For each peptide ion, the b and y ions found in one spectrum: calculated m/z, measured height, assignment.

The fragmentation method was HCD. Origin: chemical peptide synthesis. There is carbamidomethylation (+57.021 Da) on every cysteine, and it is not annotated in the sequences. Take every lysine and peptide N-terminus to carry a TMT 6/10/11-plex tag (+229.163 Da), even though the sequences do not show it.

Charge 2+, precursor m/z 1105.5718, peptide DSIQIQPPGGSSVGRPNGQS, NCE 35
<peaks>
345.197 47 = b1
432.229 25 = b2
502.226 8 = y5
545.313 38 = b3
648.818 8 = y14^2+
673.372 100 = b4
715.348 3 = y7
786.456 51 = b5
854.963 6 = b15^2+
901.449 5 = y9
914.514 74 = b6
988.481 6 = y10
1102.524 5 = y12
1199.576 17 = y13
1296.629 84 = y14
1424.688 14 = y15
1537.772 10 = y16
1665.830 5 = y17
1865.946 5 = y19
</peaks>

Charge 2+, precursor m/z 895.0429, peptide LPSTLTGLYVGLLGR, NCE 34
<peaks>
175.119 5 = y1
232.140 3 = y2
343.254 100 = b1
440.307 2 = b2
515.330 4 = y5
614.398 3 = y6
628.387 5 = b4
723.919 7 = y14^2+
741.471 5 = b5
777.462 4 = y7
842.518 3 = b6
890.546 2 = y8
899.540 5 = b7
947.567 7 = y9
1012.624 8 = b8
1048.615 9 = y10
1161.699 8 = y11
1175.687 3 = b9
1262.747 4 = y12
1349.779 5 = y13
1446.832 97 = y14
</peaks>

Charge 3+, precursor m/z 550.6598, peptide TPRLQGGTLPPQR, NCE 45
<peaks>
175.119 100 = y1
200.619 2 = y3^2+
249.145 10 = y4^2+
292.690 13 = b3^2+
303.178 7 = y2
331.218 48 = b1
349.232 2 = b4^2+
400.230 27 = y3
413.261 3 = b5^2+
441.772 4 = b6^2+
470.282 13 = b7^2+
497.283 70 = y4
520.806 65 = b8^2+
577.348 35 = b9^2+
584.372 2 = b3
610.367 12 = y5
625.875 2 = b10^2+
660.381 11 = y12^2+
697.456 3 = b4
711.415 8 = y6
738.430 4 = b12^2+
768.436 9 = y7
825.458 31 = y8
939.557 3 = b7
953.516 16 = y9
1040.605 13 = b8
1066.600 14 = y10
1153.689 3 = b9
</peaks>

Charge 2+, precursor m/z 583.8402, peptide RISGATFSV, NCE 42
<peaks>
118.086 48 = y1
205.118 100 = y2
322.208 16 = b4^2+
357.727 35 = b5^2+
386.271 17 = b1
408.250 91 = b6^2+
481.785 31 = b7^2+
499.355 11 = b2
525.301 21 = b8^2+
643.409 15 = b4
714.446 36 = b5
815.494 58 = b6
962.562 9 = b7
1049.594 3 = b8
</peaks>

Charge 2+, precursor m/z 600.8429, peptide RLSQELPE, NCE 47
<peaks>
148.060 5 = y1
245.113 100 = y2
357.727 21 = b4^2+
386.271 14 = b1
422.248 45 = b5^2+
499.355 2 = b2
586.387 16 = b3
714.446 19 = b4
843.489 32 = b5
956.573 2 = b6
</peaks>

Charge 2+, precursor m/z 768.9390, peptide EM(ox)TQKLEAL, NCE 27
<peaks>
203.139 1 = y2
359.213 15 = b1
506.248 4 = b2
546.810 13 = b5^2+
603.352 31 = b6^2+
607.296 2 = b3
667.873 100 = b7^2+
703.392 74 = b8^2+
735.354 3 = b4
802.524 4 = y5
930.582 6 = y6
1031.630 4 = y7
1178.665 6 = y8
</peaks>

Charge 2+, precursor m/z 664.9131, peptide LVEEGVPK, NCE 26
<peaks>
343.254 36 = b1
376.276 4 = y1
442.323 27 = b2
473.328 100 = y2
571.365 21 = b3
572.397 6 = y3
629.418 27 = y4
700.408 25 = b4
757.429 20 = b5
758.461 20 = y5
856.498 65 = b6
887.504 24 = y6
986.572 27 = y7
</peaks>

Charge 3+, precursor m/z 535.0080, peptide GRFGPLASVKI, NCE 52
<peaks>
132.102 14 = y1
222.150 75 = b2^2+
295.684 4 = b3^2+
324.195 21 = b4^2+
372.721 36 = b5^2+
429.263 36 = b6^2+
443.293 25 = b2
464.782 25 = b7^2+
489.360 100 = y2
508.298 29 = b8^2+
588.428 18 = y3
590.361 7 = b3
647.383 7 = b4
675.460 29 = y4
744.435 14 = b5
746.497 25 = y5
857.519 14 = b6
928.557 11 = b7
1015.589 11 = b8
1114.657 7 = b9
</peaks>

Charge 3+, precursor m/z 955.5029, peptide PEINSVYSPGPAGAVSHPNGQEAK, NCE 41
<peaks>
376.276 82 = y1
447.313 71 = y2
456.266 98 = b2
486.769 10 = y7^2+
569.350 38 = b3
576.355 39 = y3
683.393 42 = b4
704.414 11 = y4
761.435 39 = y5
770.425 97 = b5
869.493 90 = b6
875.478 18 = y6
972.531 100 = y7
1032.556 49 = b7
1091.558 17 = y20^2+
1119.588 32 = b8
1196.622 10 = y9
1273.663 11 = b10
</peaks>

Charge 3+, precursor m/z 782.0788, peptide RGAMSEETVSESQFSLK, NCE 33
<peaks>
376.276 67 = y1
431.226 8 = b6^2+
489.360 42 = y2
495.747 33 = b7^2+
546.271 67 = b8^2+
576.392 100 = y3
595.805 33 = b9^2+
639.321 33 = b10^2+
703.843 42 = b11^2+
723.460 83 = y4
747.359 33 = b12^2+
811.388 42 = b13^2+
851.519 25 = y5
884.922 17 = b14^2+
928.438 8 = b15^2+
938.551 33 = y6
990.488 8 = b7
1067.593 17 = y7
1091.535 17 = b8
1154.625 25 = y8
1190.604 8 = b9
1406.678 17 = b11
</peaks>

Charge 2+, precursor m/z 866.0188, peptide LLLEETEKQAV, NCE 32
<peaks>
343.254 67 = b1
456.338 50 = b2
569.422 33 = b3
674.440 33 = y4
698.465 33 = b4
707.932 50 = b8^2+
771.961 100 = b9^2+
807.479 83 = b10^2+
827.508 17 = b5
904.530 17 = y6
1033.573 17 = y7
1057.598 17 = b7
1162.615 33 = y8
1275.699 33 = y9
1388.783 33 = y10
</peaks>

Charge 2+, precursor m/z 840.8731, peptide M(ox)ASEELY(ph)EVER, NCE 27
<peaks>
175.119 100 = y1
304.162 30 = y2
377.206 43 = b1
403.230 28 = y3
448.243 21 = b2
532.273 10 = y4
535.275 11 = b3
664.317 21 = b4
775.302 9 = y5
793.360 23 = b5
888.386 24 = y6
906.444 15 = b6
1017.429 9 = y7
1149.474 8 = b7
1233.504 18 = y9
1278.516 13 = b8
1304.541 23 = y10
1377.585 12 = b9
1506.627 15 = b10
</peaks>